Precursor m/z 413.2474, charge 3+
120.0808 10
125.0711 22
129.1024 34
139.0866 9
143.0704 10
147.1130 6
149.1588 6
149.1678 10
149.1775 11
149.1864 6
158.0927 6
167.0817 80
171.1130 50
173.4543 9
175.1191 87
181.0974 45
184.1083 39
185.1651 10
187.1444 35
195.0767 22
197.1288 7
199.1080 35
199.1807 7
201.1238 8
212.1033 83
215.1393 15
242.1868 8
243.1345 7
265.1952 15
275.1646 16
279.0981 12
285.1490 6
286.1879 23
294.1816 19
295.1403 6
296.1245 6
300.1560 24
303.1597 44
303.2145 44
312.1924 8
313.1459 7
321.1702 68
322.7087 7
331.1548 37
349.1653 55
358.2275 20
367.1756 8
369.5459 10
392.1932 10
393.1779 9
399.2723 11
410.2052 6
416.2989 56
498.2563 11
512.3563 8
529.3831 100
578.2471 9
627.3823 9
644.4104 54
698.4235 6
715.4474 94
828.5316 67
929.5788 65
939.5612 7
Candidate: PNPTLADLLKR, 99%
Elemental formula: C55H96N16O16; Error: +1.1 ppm; Cleavages seen: 9 of 10; Source protein: Fructose-bisphosphate aldolase class 1 (fda, Q8RGH3); Residues: 119-129; Organism: Fusobacterium nucleatum; Precursor neutral mass: 1236.720 Da; Order not fixed by the main ion series: P1-N2
Fragment annotation: 158.09: y1-NH3, 171.11: internal-PT-CO, 175.12: y1, 181.10: internal-PT-H2O, 184.11: a2, 187.14: internal-TL-CO, 195.08: b2-NH3, 197.13: internal-TL-H2O, 199.11: internal-PT, 212.10: b2, 215.14: internal-TL, 242.19: internal-LK, 265.20: y4^2, 286.19: y2-NH3, 294.18: internal-PTL-H2O, 300.16: internal-LAD, 303.21: y2, 312.19: internal-PTL, 322.71: y5^2, 358.23: y6^2, 392.19: b4-H2O, 393.18: b4-NH3, 399.27: y3-NH3, 410.21: b4, 416.30: y3, 498.26: internal-PTLAD, 512.36: y4-NH3, 529.38: y4, 627.38: y5-NH3, 644.41: y5, 698.42: y6-NH3, 715.45: y6, 828.53: y7, 929.58: y8

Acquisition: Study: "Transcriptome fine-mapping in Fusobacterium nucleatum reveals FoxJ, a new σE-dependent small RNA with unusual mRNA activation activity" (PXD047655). organism=Fusobacterium nucleatum subsp. nucleatum ATCC 23726. Sample conditions: strain: ATCC 23726; material: cells; genome: NZ_CP028109.1. Digested with trypsin. Instrument: Orbitrap Fusion (fragmentation by HCD).